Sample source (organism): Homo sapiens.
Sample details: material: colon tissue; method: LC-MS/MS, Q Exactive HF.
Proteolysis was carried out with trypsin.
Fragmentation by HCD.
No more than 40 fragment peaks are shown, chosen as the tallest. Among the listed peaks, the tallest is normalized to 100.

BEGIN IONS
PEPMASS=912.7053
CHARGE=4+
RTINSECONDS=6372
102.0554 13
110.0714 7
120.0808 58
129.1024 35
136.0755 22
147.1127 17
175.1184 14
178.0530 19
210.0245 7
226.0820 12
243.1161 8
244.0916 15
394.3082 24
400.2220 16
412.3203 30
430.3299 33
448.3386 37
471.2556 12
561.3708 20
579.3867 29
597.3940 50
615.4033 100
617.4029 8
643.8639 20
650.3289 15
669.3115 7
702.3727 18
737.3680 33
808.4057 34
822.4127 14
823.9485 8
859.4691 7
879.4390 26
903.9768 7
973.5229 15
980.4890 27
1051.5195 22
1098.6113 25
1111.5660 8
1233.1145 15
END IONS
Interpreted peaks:
  102.06 a1
  120.08 immonium F
  129.10 y1-H2O
  136.08 immonium Y
  147.11 y1
  650.33 y6
  737.37 y7
  808.41 y8
  822.41 b20(3+)
  823.95 b13(2+)
  859.47 b14(2+)
  879.44 y9
  973.52 b16(2+)
  980.49 y10
  1051.52 y11
  1111.57 b18(2+)
  1233.11 b20(2+)
Sequence: EIVRDIKEKLC[+57.0215]YVALDFENEMATAASSSSLEK as its M+1 isotope (confidence 90%)
Formula: C157H256N40O55S2 | Calculated mass: 3645.7906 Da | Neutral mass: 3646.792 Da (M+1 peak) | Order not shown by the fragments: E1-V13, L15-D16, F17-E18, N19-E20, S27-E31